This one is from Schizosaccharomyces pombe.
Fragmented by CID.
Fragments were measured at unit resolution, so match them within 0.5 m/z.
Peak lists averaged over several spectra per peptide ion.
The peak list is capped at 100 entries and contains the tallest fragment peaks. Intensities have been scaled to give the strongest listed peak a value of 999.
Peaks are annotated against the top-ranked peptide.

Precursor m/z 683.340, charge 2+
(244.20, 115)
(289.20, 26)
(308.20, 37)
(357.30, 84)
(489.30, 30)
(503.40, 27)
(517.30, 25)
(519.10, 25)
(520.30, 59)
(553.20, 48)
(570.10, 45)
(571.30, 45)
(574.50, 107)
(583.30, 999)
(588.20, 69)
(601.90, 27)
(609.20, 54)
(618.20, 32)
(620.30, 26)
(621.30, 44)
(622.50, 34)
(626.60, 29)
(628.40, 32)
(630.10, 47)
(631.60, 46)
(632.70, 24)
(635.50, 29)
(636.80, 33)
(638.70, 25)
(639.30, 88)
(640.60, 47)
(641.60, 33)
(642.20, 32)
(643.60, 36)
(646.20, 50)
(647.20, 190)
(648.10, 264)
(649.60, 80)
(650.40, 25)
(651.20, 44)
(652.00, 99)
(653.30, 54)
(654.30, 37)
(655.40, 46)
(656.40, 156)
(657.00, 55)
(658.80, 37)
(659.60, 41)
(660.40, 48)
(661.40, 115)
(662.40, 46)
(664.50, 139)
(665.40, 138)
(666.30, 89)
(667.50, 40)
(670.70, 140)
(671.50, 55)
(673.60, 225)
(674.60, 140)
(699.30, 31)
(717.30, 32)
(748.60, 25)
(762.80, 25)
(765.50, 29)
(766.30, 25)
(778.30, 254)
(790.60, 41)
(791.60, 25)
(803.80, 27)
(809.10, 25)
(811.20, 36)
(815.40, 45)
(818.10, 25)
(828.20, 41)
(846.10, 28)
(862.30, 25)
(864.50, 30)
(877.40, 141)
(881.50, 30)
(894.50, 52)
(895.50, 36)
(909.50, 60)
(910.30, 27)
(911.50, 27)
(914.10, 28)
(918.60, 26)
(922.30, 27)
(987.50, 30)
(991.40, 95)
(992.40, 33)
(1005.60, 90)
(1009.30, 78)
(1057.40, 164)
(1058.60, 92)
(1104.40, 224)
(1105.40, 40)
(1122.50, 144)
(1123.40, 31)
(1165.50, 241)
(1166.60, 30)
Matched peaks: y2 (244.20), y3 (357.30), b4 (489.30), y4 (520.30), y9-H2O²⁺ (574.50), y9²⁺ (583.30), b5 (588.20), b6-H2O (699.30), b6 (717.30), y6 (778.30), y7 (877.40), y8-H2O (987.50), b8-H2O (991.40), y8 (1005.60), b8 (1009.30), b9-H2O (1104.40), b9 (1122.50), b9+i (1123.40), y9 (1165.50), y9+i (1166.60)
Best candidate: TVC[Carbamidomethyl]QVEEYLPK
Estimated probability: 99%
Elemental formula: C60H96N14O20S
Matched intensity: 39%
Protein match: Mitochondrial fusion and transport protein ugo1 (ugo1, Q9UTF8)
Protein positions: 62-72